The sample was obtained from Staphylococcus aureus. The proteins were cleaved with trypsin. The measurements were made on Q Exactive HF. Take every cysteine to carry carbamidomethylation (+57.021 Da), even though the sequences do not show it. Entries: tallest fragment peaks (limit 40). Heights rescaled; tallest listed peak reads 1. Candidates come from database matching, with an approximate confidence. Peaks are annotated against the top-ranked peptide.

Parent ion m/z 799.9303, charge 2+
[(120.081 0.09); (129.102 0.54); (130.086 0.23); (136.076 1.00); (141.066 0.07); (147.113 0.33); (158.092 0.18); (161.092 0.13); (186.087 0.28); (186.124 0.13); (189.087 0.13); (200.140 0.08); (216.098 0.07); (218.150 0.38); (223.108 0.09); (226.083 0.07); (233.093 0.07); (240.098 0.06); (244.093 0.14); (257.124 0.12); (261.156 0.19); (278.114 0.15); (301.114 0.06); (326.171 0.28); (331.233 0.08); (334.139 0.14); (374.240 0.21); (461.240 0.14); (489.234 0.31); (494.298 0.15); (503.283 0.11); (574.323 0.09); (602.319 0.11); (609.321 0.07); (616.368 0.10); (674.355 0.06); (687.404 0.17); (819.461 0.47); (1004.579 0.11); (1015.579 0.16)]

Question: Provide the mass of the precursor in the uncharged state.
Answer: Applying (m/z − 1.00728) × 2 yields 1597.846 Da.

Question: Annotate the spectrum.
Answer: 147.113 y1 +K; 261.156 y3 +GG; 374.240 y4 +L; 503.283 y5 +E; 616.368 y6 +L; 687.404 y7 +A; 1015.579 y10 +TNI; 186.087 b2 +NA; 257.124 b3 +A; 129.102 y1-H2O; 130.086 y1-NH3; 186.124 y2-H2O; 240.098 b3-NH3; 158.092 a2

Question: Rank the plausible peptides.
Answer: NAANNVTNIALELGGK
Confidence: very strong